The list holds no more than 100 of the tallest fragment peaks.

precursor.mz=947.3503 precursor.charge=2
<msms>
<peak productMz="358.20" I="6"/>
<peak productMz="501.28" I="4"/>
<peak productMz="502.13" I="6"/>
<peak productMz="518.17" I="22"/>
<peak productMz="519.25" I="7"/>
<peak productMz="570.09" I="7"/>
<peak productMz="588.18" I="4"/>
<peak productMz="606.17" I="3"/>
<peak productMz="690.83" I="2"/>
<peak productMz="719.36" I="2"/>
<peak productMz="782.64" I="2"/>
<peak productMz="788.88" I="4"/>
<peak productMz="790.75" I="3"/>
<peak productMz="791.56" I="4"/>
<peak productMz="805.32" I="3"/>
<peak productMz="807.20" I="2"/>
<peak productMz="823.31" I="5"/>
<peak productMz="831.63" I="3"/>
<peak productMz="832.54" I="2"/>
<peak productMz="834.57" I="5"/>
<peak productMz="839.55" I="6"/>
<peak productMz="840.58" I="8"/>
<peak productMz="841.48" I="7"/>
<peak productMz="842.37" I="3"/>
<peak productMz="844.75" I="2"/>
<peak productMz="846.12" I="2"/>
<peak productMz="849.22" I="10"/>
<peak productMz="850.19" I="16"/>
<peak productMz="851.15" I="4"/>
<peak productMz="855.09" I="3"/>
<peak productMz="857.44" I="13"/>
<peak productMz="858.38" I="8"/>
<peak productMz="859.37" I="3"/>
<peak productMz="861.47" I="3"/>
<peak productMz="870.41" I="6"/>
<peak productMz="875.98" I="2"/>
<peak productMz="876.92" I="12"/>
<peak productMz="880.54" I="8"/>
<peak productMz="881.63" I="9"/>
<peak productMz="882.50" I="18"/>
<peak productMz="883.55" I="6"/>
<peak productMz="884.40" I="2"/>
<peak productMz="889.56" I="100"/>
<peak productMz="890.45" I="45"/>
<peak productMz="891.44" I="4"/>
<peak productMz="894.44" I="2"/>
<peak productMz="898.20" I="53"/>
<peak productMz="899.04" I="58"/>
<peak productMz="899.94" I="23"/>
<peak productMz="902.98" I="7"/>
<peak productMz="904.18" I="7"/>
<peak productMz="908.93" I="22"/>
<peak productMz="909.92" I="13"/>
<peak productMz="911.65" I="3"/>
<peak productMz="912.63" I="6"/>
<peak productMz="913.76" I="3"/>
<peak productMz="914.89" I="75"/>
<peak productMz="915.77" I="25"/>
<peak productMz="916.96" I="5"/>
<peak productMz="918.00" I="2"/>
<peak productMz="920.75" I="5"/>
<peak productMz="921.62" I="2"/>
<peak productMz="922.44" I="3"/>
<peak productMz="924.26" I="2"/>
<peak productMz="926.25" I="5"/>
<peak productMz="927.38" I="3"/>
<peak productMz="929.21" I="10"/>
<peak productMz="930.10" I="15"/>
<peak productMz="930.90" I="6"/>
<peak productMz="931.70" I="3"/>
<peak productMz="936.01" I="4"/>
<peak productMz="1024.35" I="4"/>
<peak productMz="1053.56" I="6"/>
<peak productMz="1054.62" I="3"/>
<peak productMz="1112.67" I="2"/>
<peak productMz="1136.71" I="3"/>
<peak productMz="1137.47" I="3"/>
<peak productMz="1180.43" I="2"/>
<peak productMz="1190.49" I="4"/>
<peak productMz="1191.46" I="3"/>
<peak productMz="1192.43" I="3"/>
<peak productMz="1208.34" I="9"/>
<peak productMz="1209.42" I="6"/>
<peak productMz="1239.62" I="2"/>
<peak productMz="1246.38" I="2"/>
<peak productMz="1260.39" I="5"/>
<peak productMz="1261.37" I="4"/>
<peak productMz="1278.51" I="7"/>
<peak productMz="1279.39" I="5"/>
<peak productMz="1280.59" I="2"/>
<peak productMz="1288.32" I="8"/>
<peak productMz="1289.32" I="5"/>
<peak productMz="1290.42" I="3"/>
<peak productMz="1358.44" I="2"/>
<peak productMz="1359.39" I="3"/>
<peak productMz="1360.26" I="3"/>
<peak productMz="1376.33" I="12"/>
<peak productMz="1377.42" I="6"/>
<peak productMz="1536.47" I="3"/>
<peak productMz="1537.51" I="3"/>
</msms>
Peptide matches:
1) SETSSNPS(ph)S(ph)PEIC(cam)PNK: 0.30
2) SETSS(ph)NPSS(ph)PEIC(cam)PNK: 0.30
3) SETS(ph)SNPSS(ph)PEIC(cam)PNK: 0.25
4) S(ph)ETSSNPSS(ph)PEIC(cam)PNK: 0.10
Protein: Rap1 GTPase-activating protein 2 (Rap1gap2, Q5SVL6); Protein positions: 586-601
Marked peaks for the first candidate: 358.20 is y3, 518.17 is y4, 519.25 is y4 M+1, 588.18 is b6-H2O, 606.17 is b6, 857.44 is y7, 858.38 is y7 M+1, 898.20 is precursor-H3PO4++, 926.25 is y8-H3PO4, 927.38 is y8-H3PO4 M+1, 1024.35 is y8, 1190.49 is y10-H3PO4, 1278.51 is b12-H3PO4, 1279.39 is b12-H3PO4 M+1, 1288.32 is y10, 1289.32 is y10 M+1, 1358.44 is b12-H2O, 1359.39 is b12-NH3, 1360.26 is b12-NH3 M+1, 1376.33 is b12, 1377.42 is b12 M+1, 1536.47 is b13, 1537.51 is b13 M+1

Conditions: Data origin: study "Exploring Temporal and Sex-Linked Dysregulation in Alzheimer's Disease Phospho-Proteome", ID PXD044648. Material from Mus musculus was analysed. Sample details: material: hippocampus; time: 9 months of age; extract: TiO2-enriched phosphopeptides. The proteins had been digested by trypsin. MS/MS on LTQ Orbitrap Elite, fragmentation by CID. Low-resolution MS/MS; allow 0.5 m/z on fragment masses.